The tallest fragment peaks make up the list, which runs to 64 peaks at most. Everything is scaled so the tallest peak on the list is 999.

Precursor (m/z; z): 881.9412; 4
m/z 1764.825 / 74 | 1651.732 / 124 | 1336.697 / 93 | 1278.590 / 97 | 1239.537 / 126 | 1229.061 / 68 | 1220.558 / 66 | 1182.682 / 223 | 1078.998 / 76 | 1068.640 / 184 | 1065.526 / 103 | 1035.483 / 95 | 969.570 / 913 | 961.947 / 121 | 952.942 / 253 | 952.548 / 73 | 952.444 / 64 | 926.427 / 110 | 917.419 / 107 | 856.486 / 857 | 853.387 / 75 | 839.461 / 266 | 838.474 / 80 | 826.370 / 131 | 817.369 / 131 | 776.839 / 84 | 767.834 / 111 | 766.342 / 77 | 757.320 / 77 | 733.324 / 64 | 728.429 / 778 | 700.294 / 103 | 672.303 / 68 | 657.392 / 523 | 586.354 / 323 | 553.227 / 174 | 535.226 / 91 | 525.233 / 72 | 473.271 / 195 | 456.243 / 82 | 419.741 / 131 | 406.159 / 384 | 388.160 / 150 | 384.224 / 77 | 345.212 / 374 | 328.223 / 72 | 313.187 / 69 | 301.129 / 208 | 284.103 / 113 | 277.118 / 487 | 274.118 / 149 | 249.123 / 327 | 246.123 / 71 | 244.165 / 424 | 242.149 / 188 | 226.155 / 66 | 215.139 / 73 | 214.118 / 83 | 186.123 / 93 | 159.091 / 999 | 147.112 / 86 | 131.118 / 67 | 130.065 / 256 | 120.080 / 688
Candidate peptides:
  FEEFFGPGGRDPESVLSAFSWNVLQAALQTPK, very strong, 99%
Mods: none
Elemental formula: C163H238N40O48
Precursor mass error: -1.6 ppm
Intensity explained: 92%
Bond coverage: 25 of 31
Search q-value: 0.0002
Order not shown by the fragments: F1-E2, P7-D11, P12-E13
Labelled peaks:
m/z 1764.825 / 74 = b16 | 1651.732 / 124 = b15 | 1336.697 / 93 = ? | 1278.590 / 97 = b23 2+ | 1239.537 / 126 = b11 | 1229.061 / 68 = b22 2+ | 1220.558 / 66 = ? | 1182.682 / 223 = y11 | 1078.998 / 76 = b20 2+ | 1068.640 / 184 = y10 | 1065.526 / 103 = ? | 1035.483 / 95 = b19 2+ | 969.570 / 913 = y9 | 961.947 / 121 = b18 2+ | 952.942 / 253 = b18-H2O 2+ | 952.548 / 73 = y9-NH3 | 952.444 / 64 = ? | 926.427 / 110 = b17 2+ | 917.419 / 107 = b17-H2O 2+ | 856.486 / 857 = y8 | 853.387 / 75 = ? | 839.461 / 266 = y8-NH3 | 838.474 / 80 = y8-H2O | 826.370 / 131 = b15 2+ | 817.369 / 131 = b15-H2O 2+ | 776.839 / 84 = b14 2+ | 767.834 / 111 = b14-H2O 2+ | 766.342 / 77 = ? | 757.320 / 77 = b6 | 733.324 / 64 = b13 2+ | 728.429 / 778 = y7 | 700.294 / 103 = b5 | 672.303 / 68 = a5 | 657.392 / 523 = y6 | 586.354 / 323 = y5 | 553.227 / 174 = b4 | 535.226 / 91 = int. FSWN | 525.233 / 72 = a4 | 473.271 / 195 = y4 | 456.243 / 82 = y4-NH3 | 419.741 / 131 = y8-H2O 2+ | 406.159 / 384 = b3 | 388.160 / 150 = int. SWN | 384.224 / 77 = int. LQAA | 345.212 / 374 = y3 | 328.223 / 72 = ? | 313.187 / 69 = int. LQA | 301.129 / 208 = int. WN | 284.103 / 113 = ? | 277.118 / 487 = b2 | 274.118 / 149 = int. SW | 249.123 / 327 = a2 | 246.123 / 71 = int. SW-CO | 244.165 / 424 = y2 | 242.149 / 188 = int. LQ | 226.155 / 66 = y2-H2O | 215.139 / 73 = ? | 214.118 / 83 = int. NV | 186.123 / 93 = int. NV-CO | 159.091 / 999 = imm W | 147.112 / 86 = y1 | 131.118 / 67 = ? | 130.065 / 256 = ? | 120.080 / 688 = imm F

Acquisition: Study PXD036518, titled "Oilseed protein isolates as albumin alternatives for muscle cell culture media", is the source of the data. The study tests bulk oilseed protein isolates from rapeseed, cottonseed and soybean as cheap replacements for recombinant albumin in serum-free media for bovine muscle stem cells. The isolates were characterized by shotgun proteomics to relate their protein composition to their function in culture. Conditions of this sample: organism: Glycine max; material: soybean protein isolate; extract: alkaline extraction, acid precipitation, soluble at pH 7.2, ultrafiltration 3 kDa. For digestion, trypsin was used. The instrument was Orbitrap Exploris 480, and the fragmentation method was HCD.